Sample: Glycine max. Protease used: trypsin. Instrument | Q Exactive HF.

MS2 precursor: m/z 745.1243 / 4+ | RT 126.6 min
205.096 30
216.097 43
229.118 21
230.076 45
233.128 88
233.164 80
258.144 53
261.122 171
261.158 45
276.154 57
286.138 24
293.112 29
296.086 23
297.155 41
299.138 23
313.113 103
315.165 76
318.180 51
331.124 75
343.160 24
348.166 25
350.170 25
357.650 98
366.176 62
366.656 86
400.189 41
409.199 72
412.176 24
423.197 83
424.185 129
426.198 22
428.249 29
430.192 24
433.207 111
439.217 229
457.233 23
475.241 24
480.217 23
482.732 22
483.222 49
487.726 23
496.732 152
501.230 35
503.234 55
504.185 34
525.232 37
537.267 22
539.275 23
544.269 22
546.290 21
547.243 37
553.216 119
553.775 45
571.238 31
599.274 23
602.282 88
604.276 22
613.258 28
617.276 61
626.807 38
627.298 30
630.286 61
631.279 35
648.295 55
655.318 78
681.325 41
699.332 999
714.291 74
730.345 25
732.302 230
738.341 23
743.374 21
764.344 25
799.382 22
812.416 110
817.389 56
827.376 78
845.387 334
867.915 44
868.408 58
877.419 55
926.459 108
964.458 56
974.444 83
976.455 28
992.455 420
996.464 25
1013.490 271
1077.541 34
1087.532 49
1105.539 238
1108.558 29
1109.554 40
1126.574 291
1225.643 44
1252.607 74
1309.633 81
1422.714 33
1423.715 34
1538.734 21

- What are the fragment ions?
  * 276.154 = y2
* 439.217 = y3
* 602.282 = y4
* 699.332 = y5
* 350.170 = y5²⁺
* 812.416 = y6
* 926.459 = y7
* 1013.490 = y8
* 1126.574 = y9
* 1225.643 = y10
* 229.118 = b2
* 366.176 = b3
* 503.234 = b4
* 617.276 = b5
* 732.302 = b6
* 366.656 = b6²⁺
* 845.387 = b7
* 423.197 = b7²⁺
* 992.455 = b8
* 496.732 = b8²⁺
* 1105.539 = b9
* 1252.607 = b10
* 626.807 = b10²⁺
* 1309.633 = b11
* 655.318 = b11²⁺
* 1422.714 = b12
* 258.144 = y2-H2O
* 681.325 = y5-H2O
* 996.464 = y8-NH3
* 1108.558 = y9-H2O
* 1109.554 = y9-NH3
* 1423.715 = y12-NH3
* 1538.734 = y13-NH3
* 348.166 = b3-H2O
* 714.291 = b6-H2O
* 357.650 = b6-H2O²⁺
* 827.376 = b7-H2O
* 974.444 = b8-H2O
* 487.726 = b8-H2O²⁺
* 1087.532 = b9-H2O
* 544.269 = b9-H2O²⁺
* 817.389 = b14-H2O²⁺
* 867.915 = b15-H2O²⁺
* 868.408 = b15-NH3²⁺
* 475.241 = a4
* 964.458 = a8
* 1077.541 = a9
* 205.096 = internal-FG
* 216.097 = internal-NT
* 230.076 = internal-ND
* 233.128 = internal-PY-CO
* 233.164 = internal-IF-CO
* 261.122 = internal-PY
* 261.158 = internal-IF
* 286.138 = internal-GID
* 293.112 = internal-YE
* 297.155 = internal-NTV-H2O
* 313.113 = internal-DNT-H2O
* 315.165 = internal-NTV
* 318.180 = internal-IFG
* 331.124 = internal-DNT
* 343.160 = internal-NDI
* 424.185 = internal-PYY
* 428.249 = internal-NTVL
* 430.192 = internal-DNTV
* 433.207 = internal-FGID
* 480.217 = internal-HNDI
* 537.267 = internal-IPYY

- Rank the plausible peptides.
  EVHHNDIFIFGIDNTVLSNIPYYEK [near certain]

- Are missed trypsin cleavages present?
  Missed sites: 0.

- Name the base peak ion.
  Identity of m/z 699.332: y5 - the last 5 residues (PYYEK), charge 1+.